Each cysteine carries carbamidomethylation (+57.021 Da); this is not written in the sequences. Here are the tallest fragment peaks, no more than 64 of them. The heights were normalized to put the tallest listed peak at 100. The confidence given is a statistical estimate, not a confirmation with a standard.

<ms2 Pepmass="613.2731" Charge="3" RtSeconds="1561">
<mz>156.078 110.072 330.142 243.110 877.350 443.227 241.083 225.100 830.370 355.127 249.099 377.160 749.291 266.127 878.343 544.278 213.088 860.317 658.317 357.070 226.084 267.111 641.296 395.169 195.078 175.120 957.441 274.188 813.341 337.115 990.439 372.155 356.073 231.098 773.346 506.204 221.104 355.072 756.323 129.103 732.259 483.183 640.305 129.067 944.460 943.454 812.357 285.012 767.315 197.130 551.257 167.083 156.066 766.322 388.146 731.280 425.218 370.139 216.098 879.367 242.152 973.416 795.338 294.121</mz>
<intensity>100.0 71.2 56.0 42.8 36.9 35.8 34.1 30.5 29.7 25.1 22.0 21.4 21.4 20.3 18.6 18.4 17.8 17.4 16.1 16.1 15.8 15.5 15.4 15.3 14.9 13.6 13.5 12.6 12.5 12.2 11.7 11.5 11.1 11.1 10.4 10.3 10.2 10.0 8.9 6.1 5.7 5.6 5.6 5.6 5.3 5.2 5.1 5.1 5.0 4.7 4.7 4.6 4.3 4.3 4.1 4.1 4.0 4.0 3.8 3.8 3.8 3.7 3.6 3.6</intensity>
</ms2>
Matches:
- EENQEHQLGN[+0.9840]NTLSSH (confidence 0.95)
Mods: deamidation on N10 | Calculated monoisotopic mass: 1836.7874 Da | Precursor error: +5.4 ppm | Matched intensity: 73% | Taxon: Homo sapiens | Precursor neutral mass: 1836.797 Da | Residues the ladder does not order: E1-Q7
Identified fragments:
immonium H	110.072
y1	156.078
NT internal	216.098
y2-H2O	225.100
a2	231.098
b2-H2O	241.083
QL internal	242.152
y2	243.110
EH-H2O internal	249.099
HQ internal	266.127
EH internal	267.111
y3	330.142
b3-H2O	355.127
ENQ internal	372.155
QEH-H2O internal	377.160
GN[+0.9840]NT internal	388.146
QEH internal	395.169
y4-H2O	425.218
y4	443.227
b4-H2O	483.183
y5	544.278
y6-H2O	640.305
y6-NH3	641.296
y6	658.317
b6-H2O	749.291
y7-NH3	756.323
y7	773.346
y8-H2O	812.357
y8-NH3	813.341
y8	830.370
b7-H2O	877.350
y9	943.454
y9 isotope	944.460
b8-H2O	990.439

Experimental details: The sample originates from Homo sapiens. The peptide ions were fragmented by HCD.